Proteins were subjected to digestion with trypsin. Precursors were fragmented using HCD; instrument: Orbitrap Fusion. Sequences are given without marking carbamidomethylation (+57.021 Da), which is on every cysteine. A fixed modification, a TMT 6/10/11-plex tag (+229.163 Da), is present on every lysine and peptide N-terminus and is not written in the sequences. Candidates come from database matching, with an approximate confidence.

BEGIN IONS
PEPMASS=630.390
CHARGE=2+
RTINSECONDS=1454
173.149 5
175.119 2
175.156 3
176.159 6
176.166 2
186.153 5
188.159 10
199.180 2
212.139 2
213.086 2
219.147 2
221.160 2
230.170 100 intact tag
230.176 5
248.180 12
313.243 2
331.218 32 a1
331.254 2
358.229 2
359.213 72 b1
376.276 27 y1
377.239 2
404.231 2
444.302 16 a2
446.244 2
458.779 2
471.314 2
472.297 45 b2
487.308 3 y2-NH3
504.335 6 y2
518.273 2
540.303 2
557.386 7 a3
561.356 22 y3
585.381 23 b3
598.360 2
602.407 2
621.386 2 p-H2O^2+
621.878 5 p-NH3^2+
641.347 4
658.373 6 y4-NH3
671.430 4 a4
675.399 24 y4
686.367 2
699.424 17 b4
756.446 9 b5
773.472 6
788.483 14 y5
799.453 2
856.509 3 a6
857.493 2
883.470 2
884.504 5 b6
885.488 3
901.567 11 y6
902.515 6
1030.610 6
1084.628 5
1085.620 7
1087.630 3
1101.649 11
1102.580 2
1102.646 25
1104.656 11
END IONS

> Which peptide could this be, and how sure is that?
ELLNGQK - almost certain

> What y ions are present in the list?
y1, y2, y3, y4, y5 and y6.